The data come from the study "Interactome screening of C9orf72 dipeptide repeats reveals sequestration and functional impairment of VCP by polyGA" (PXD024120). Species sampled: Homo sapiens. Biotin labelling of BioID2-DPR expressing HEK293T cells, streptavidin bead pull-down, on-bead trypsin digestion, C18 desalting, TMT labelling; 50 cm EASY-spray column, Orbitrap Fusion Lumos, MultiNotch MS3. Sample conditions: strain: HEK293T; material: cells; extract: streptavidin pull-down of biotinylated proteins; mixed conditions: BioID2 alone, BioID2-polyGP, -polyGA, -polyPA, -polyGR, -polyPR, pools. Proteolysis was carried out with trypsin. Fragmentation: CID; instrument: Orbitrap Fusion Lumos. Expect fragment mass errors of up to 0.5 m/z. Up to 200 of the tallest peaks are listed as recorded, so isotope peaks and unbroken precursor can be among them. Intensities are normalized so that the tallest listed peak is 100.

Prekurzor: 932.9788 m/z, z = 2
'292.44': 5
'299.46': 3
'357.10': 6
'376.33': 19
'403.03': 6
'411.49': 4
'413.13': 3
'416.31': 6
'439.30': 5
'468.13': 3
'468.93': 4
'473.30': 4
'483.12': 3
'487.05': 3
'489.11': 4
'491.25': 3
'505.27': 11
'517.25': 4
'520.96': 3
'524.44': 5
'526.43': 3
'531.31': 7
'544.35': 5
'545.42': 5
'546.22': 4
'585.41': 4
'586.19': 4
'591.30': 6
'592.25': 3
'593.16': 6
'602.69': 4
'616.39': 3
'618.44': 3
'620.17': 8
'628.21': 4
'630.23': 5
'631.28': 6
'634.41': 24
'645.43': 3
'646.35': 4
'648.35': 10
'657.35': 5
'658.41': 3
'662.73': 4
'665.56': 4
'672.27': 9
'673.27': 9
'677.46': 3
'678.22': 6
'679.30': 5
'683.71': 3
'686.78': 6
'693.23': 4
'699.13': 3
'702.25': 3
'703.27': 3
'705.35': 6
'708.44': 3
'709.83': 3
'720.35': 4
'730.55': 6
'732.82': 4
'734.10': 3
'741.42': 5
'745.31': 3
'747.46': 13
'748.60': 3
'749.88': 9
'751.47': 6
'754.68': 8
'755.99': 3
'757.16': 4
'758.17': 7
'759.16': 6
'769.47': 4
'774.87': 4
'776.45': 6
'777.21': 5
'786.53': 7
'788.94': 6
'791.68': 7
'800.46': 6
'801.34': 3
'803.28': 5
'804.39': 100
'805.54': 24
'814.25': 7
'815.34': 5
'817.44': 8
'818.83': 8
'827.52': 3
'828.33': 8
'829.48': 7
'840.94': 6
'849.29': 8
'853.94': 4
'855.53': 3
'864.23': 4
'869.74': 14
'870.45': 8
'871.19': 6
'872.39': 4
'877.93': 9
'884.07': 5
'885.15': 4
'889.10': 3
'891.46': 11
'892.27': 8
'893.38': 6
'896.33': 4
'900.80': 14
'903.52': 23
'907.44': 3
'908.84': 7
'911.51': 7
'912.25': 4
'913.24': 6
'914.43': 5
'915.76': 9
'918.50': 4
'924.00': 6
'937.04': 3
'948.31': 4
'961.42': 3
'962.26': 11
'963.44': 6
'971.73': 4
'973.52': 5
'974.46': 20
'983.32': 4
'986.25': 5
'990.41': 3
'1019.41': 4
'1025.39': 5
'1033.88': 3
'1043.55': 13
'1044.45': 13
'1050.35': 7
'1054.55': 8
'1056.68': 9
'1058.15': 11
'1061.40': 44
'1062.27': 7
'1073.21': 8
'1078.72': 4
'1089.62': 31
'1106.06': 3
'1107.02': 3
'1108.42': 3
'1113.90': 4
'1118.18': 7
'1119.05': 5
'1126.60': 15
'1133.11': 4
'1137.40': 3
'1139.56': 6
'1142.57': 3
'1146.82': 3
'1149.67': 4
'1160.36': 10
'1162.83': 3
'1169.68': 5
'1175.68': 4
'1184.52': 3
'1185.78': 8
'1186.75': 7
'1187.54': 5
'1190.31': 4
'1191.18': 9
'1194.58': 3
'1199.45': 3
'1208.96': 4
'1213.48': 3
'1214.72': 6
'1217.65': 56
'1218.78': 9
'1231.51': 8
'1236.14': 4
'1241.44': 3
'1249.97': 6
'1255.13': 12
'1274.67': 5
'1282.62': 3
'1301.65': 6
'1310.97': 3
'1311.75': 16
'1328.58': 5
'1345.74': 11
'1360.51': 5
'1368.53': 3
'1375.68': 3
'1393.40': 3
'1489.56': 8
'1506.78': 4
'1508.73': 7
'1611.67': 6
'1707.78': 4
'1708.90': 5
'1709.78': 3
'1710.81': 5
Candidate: IDQYQGADAVGLEEK(+229.16) - 0.99
Chemical formula: C78[13C]4H130N19[15N]O29; Precursor mass error: +0.7 ppm; Matched intensity: 37%; Bond coverage: 12 of 14; Protein: Thioredoxin-like protein 1 (TXNL1, O43396); Residues the ladder does not order: I1-Q3
Marked peaks: 804.39: y5, 1217.65: y10, 1061.40: b10, 1089.62: y8, 805.54: y5+i, 634.41: y3, 903.52: y6, 974.46: y7, 376.33: y1, 1043.55: b10-H2O, 747.46: y4, 505.27: y2, 962.26: b9, 1345.74: y11, 891.46: b8, 648.35: b5, 673.27: y11(2+), 1218.78: y10+i, 1231.51: b12, 1489.56: b14, 892.27: b8+i, 1062.27: b10+i, 1508.73: y12, 357.10: b3, 631.28: b5-NH3, 776.45: b7, 963.44: b9+i, 705.35: b6, 630.23: b5-H2O, 748.60: y4+i